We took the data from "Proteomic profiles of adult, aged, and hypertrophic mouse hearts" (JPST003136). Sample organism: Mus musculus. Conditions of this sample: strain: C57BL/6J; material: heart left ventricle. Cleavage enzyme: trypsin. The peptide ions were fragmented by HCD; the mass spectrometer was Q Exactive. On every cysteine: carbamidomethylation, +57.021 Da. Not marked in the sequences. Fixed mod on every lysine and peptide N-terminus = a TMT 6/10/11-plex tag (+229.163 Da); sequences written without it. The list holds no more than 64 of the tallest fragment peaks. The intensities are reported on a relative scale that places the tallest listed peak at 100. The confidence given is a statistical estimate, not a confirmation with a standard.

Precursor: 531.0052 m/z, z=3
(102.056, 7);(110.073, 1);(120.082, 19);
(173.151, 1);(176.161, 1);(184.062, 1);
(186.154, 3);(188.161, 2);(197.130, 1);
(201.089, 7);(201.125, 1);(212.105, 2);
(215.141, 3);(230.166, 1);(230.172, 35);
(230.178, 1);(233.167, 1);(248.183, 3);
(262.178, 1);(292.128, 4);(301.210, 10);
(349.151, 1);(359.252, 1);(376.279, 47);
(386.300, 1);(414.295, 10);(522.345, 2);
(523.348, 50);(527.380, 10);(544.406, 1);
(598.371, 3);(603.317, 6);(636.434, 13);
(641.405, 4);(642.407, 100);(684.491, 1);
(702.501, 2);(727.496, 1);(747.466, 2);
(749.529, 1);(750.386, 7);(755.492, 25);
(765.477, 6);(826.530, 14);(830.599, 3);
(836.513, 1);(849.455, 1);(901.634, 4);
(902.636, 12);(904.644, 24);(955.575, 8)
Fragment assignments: 376.279: y1, 523.348: y2, 262.178: y2 2+, 636.434: y3, 765.477: y4, 836.513: y5, 301.210: b1, 414.295: b2, 527.380: b3, 642.407: b4, 755.492: b5, 826.530: b6, 955.575: b7, 359.252: y1-NH3, 747.466: y4-H2O, 386.300: a2, 727.496: a5, 201.089: int(AE), 102.056: imm E, 120.082: imm F, 230.172: cleaved tag
Possible sequences:
* ALLDIAELFK, highly likely, 90%
Mods: only the fixed ones | Chemical formula: C70[13C]8H129N13[15N]2O19 | Share of listed intensity explained: 79% | Bond coverage: 9 of 9 | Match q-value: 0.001 | From protein: Carnitine O-palmitoyltransferase 1, muscle isoform (Cpt1b, Q924X2) | Protein positions: 757-766 | Species: Mus musculus | Observed mass: 1589.994 Da | Specificity: one end was not made by the enzyme | Residues the ladder does not order: none